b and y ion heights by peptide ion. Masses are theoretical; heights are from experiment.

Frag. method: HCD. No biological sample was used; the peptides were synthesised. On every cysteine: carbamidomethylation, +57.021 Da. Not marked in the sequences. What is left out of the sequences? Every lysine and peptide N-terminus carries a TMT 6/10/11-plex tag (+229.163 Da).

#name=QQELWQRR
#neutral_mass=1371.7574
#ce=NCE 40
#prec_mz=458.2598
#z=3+
| Product m/z | RA (%) | Ion |
| --- | --- | --- |
| 166.114 | 3 | y(2)(2+) |
| 175.119 | 100 | y(1) |
| 230.143 | 3 | y(3)(2+) |
| 323.183 | 7 | y(4)(2+) |
| 331.220 | 4 | y(2) |
| 358.229 | 71 | b(1) |
| 379.725 | 20 | y(5)(2+) |
| 444.246 | 5 | y(6)(2+) |
| 459.279 | 12 | y(3) |
| 486.287 | 79 | b(2) |
| 508.275 | 7 | y(7)(2+) |
| 615.330 | 79 | b(3) |
| 645.358 | 6 | y(4) |
| 728.414 | 21 | b(4) |
| 758.442 | 3 | y(5) |
| 887.485 | 2 | y(6) |
| 914.493 | 2 | b(5) |
| 1015.543 | 2 | y(7) |
| 1042.552 | 3 | b(6) |

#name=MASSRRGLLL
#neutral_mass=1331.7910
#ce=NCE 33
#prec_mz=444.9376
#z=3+
| Product m/z | RA (%) | Ion |
| --- | --- | --- |
| 132.102 | 100 | y(1) |
| 245.186 | 38 | y(2) |
| 361.211 | 12 | b(1) |
| 432.248 | 25 | b(2) |
| 486.801 | 25 | y(9)(2+) |
| 544.813 | 12 | b(8)(2+) |

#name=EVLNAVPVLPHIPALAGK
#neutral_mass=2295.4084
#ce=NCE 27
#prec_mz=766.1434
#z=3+
| Product m/z | RA (%) | Ion |
| --- | --- | --- |
| 359.213 | 1 | b(1) |
| 393.258 | 3 | y(6)(2+) |
| 433.297 | 6 | y(2) |
| 449.800 | 3 | y(7)(2+) |
| 458.281 | 1 | b(2) |
| 504.334 | 6 | y(3) |
| 518.329 | 1 | y(8)(2+) |
| 566.856 | 29 | y(9)(2+) |
| 571.365 | 1 | b(3) |
| 617.418 | 2 | y(4) |
| 623.398 | 4 | y(10)(2+) |
| 685.408 | 1 | b(4) |
| 688.456 | 2 | y(5) |
| 699.919 | 58 | b(11)(2+) |
| 721.458 | 11 | y(12)(2+) |
| 756.461 | 97 | b(12)(2+) |
| 785.508 | 100 | y(6) |
| 840.506 | 2 | b(14)(2+) |
| 855.514 | 22 | b(6) |
| 897.048 | 2 | b(15)(2+) |
| 898.592 | 4 | y(7) |
| 932.567 | 2 | b(16)(2+) |
| 1035.651 | 2 | y(8) |
| 1051.635 | 4 | b(8) |
| 1132.704 | 7 | y(9) |
| 1164.719 | 12 | b(9) |

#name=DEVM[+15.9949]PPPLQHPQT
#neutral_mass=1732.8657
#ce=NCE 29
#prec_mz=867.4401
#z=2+
| Product m/z | RA (%) | Ion |
| --- | --- | --- |
| 248.124 | 6 | y(2) |
| 345.177 | 100 | y(3) |
| 474.240 | 22 | b(2) |
| 482.236 | 27 | y(4) |
| 573.308 | 32 | b(3) |
| 610.294 | 5 | y(5) |
| 695.355 | 52 | b(10)(2+) |
| 720.344 | 92 | b(4) |
| 723.378 | 1 | y(6) |
| 743.882 | 7 | b(11)(2+) |
| 807.911 | 28 | b(12)(2+) |
| 817.396 | 17 | b(5) |
| 820.431 | 6 | y(7) |
| 914.449 | 3 | b(6) |
| 917.484 | 8 | y(8) |
| 1014.537 | 34 | y(9) |
| 1124.586 | 12 | b(8) |
| 1161.572 | 4 | y(10) |
| 1252.645 | 30 | b(9) |
| 1389.703 | 22 | b(10) |

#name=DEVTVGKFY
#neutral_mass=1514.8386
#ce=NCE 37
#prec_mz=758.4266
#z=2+
| Product m/z | RA (%) | Ion |
| --- | --- | --- |
| 345.197 | 58 | b(1) |
| 474.240 | 100 | b(2) |
| 573.308 | 66 | b(3) |
| 594.355 | 43 | b(7)(2+) |
| 667.890 | 23 | b(8)(2+) |
| 674.356 | 82 | b(4) |
| 686.407 | 21 | y(3) |
| 743.429 | 80 | y(4) |
| 773.424 | 46 | b(5) |
| 830.446 | 27 | b(6) |
| 842.497 | 35 | y(5) |
| 943.545 | 48 | y(6) |
| 1042.613 | 20 | y(7) |
| 1171.656 | 17 | y(8) |

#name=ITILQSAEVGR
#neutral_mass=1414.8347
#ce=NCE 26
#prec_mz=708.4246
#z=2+
| Product m/z | RA (%) | Ion |
| --- | --- | --- |
| 175.119 | 21 | y(1) |
| 232.140 | 6 | y(2) |
| 331.209 | 48 | y(3) |
| 343.254 | 73 | b(1) |
| 444.302 | 20 | b(2) |
| 460.251 | 5 | y(4) |
| 531.289 | 5 | y(5) |
| 557.386 | 28 | b(3) |
| 618.321 | 10 | y(6) |
| 670.470 | 29 | b(4) |
| 746.379 | 18 | y(7) |
| 798.529 | 17 | b(5) |
| 859.463 | 36 | y(8) |
| 885.561 | 10 | b(6) |
| 956.598 | 9 | b(7) |
| 972.547 | 16 | y(9) |
| 1073.595 | 100 | y(10) |
| 1085.640 | 53 | b(8) |
| 1184.709 | 14 | b(9) |
| 1241.730 | 15 | b(10) |

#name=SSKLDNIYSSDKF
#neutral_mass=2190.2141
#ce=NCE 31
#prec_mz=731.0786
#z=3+
| Product m/z | RA (%) | Ion |
| --- | --- | --- |
| 495.305 | 100 | b(5)(2+) |
| 523.344 | 23 | y(2) |
| 552.327 | 23 | b(6)(2+) |
| 608.869 | 31 | b(7)(2+) |
| 690.400 | 23 | b(8)(2+) |
| 812.435 | 15 | y(5) |
| 834.946 | 15 | b(11)(2+) |
| 975.498 | 15 | y(6) |
| 1202.625 | 15 | y(8) |

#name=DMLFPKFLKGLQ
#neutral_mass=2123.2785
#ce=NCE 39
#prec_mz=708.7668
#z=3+
| Product m/z | RA (%) | Ion |
| --- | --- | --- |
| 147.076 | 17 | y(1) |
| 345.197 | 94 | b(1) |
| 476.238 | 76 | b(2) |
| 589.322 | 100 | b(3) |
| 595.854 | 18 | b(6)(2+) |
| 669.388 | 22 | b(7)(2+) |
| 674.440 | 30 | y(4) |
| 694.955 | 73 | y(8)(2+) |
| 725.930 | 14 | b(8)(2+) |
| 736.390 | 86 | b(4) |
| 768.489 | 29 | y(9)(2+) |
| 787.524 | 22 | y(5) |
| 825.031 | 9 | y(10)(2+) |
| 890.552 | 26 | y(11)(2+) |
| 934.592 | 22 | y(6) |
| 1388.903 | 11 | y(8) |

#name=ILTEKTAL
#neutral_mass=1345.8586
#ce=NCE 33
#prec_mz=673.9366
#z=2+
| Product m/z | RA (%) | Ion |
| --- | --- | --- |
| 343.254 | 100 | b(1) |
| 456.338 | 44 | b(2) |
| 522.347 | 38 | b(5)(2+) |
| 557.386 | 13 | b(3) |
| 572.871 | 54 | b(6)(2+) |
| 608.389 | 85 | b(7)(2+) |
| 661.445 | 24 | y(4) |
| 686.429 | 20 | b(4) |
| 790.487 | 10 | y(5) |
| 891.535 | 24 | y(6) |
| 1004.619 | 42 | y(7) |

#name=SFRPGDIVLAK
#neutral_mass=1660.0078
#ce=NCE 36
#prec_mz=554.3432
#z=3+
| Product m/z | RA (%) | Ion |
| --- | --- | --- |
| 310.690 | 11 | b(3)(2+) |
| 317.202 | 2 | b(1) |
| 376.276 | 17 | y(1) |
| 387.727 | 1 | b(5)(2+) |
| 445.240 | 100 | b(6)(2+) |
| 447.313 | 33 | y(2) |
| 464.271 | 3 | b(2) |
| 501.782 | 9 | b(7)(2+) |
| 551.316 | 15 | b(8)(2+) |
| 560.397 | 39 | y(3) |
| 607.858 | 13 | b(9)(2+) |
| 620.372 | 2 | b(3) |
| 643.377 | 7 | b(10)(2+) |
| 659.465 | 17 | y(4) |
| 672.914 | 2 | y(10)(2+) |
| 717.424 | 1 | b(4) |
| 772.549 | 26 | y(5) |
| 889.473 | 5 | b(6) |
| 1002.557 | 2 | b(7) |
| 1041.651 | 6 | y(8) |
| 1101.625 | 3 | b(8) |
| 1214.709 | 3 | b(9) |
| 1285.747 | 2 | b(10) |